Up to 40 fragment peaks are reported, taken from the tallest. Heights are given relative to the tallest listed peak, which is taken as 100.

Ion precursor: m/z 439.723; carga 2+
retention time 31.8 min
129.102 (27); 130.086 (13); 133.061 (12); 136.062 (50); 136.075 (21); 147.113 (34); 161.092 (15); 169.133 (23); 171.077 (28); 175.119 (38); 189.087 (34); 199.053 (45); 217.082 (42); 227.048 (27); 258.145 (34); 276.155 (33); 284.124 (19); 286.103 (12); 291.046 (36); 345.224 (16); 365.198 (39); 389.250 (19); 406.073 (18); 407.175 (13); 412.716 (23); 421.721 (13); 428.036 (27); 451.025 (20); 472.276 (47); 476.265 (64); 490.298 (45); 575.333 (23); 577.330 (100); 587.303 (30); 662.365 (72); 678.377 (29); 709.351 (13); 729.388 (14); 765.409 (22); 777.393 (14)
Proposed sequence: TDSVMVAR [99%]
Bond coverage: 6 of 7
Order not fixed by the main ion series: V6-A7
Marked peaks: 175.119 is y1, 345.224 is y3, 476.265 is y4, 575.333 is y5, 662.365 is y6, 777.393 is y7, 217.082 is b2, 286.103 is b3-18, 189.087 is a2

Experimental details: Sample source (organism): Chlamydomonas reinhardtii. The sample: material: soluble secretome of mating gametes; extract: SDS-PAGE gel slice, tryptic digest. Digest: trypsin. The mass spectrometer used for acquisition was Orbitrap Fusion.